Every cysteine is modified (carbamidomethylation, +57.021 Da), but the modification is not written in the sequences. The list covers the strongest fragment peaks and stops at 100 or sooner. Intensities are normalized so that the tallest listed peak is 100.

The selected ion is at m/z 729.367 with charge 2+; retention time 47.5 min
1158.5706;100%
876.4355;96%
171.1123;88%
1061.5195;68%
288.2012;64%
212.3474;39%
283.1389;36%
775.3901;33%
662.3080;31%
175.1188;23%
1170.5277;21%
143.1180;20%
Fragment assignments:
- y1 +R, 175.1188
- y6, 662.3080
- y7 +L, 775.3901
- y8 +T, 876.4355
- y10 +GQ, 1061.5195
- y11 +P, 1158.5706
- b2 +VA, 171.1123
- a2, 143.1180
- int PGQ, 283.1389
Sequence: VAEPGQTLSDDVAR
Estimated confidence: 99%
Mods: none
Share of listed intensity explained: 80%
Cleavages seen: 7 of 13
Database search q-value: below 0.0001

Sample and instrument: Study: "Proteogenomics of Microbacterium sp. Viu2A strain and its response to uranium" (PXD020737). The sample comes from Microbacterium sp. Conditions of this sample: strain: Viu2A. Proteins were cut into peptides with trypsin. MS used: Q Exactive HF.